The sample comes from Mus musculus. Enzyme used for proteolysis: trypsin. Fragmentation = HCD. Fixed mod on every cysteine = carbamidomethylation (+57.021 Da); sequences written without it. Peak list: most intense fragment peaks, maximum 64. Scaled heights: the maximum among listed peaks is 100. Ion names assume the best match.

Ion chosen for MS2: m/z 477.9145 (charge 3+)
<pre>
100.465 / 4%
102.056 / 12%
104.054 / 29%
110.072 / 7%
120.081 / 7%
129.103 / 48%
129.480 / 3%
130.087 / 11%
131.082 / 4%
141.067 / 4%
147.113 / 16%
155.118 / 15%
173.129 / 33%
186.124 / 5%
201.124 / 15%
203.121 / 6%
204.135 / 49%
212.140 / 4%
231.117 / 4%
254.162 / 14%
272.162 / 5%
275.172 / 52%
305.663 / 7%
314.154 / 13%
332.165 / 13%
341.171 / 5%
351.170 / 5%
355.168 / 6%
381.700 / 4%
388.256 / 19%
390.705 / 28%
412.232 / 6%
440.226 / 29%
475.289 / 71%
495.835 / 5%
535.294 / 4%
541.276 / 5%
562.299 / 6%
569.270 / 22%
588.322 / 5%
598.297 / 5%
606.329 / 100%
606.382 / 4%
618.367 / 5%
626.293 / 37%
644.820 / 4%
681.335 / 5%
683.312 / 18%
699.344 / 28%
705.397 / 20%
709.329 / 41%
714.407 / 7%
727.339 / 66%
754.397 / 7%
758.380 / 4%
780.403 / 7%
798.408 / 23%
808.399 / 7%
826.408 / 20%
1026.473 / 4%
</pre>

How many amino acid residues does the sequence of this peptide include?
Its length is 14 residues.

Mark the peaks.
immonium E: 102.056
immonium M: 104.054
y1-H2O: 129.103
y1-NH3: 130.087
y1: 147.113
int. TV-CO: 173.129
y2-H2O: 186.124
int. TV: 201.124
int. VM-CO: 203.121
y2: 204.135
int. VM: 231.117
b2: 254.162
int. SLA: 272.162
y3: 275.172
int. TVM-H2O: 314.154
int. TVM: 332.165
b7-H2O(2+): 355.168
y4: 388.256
a4: 412.232
b4: 440.226
y5: 475.289
a5: 541.276
b5: 569.270
y6-H2O: 588.322
a6: 598.297
y6: 606.329
b6: 626.293
a7: 699.344
y7: 705.397
b7-H2O: 709.329
b7: 727.339
a8: 798.408
b8-H2O: 808.399
b8: 826.408
b10-H2O: 1026.473

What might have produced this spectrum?
RPGEEGTVMSLAGK (0.99)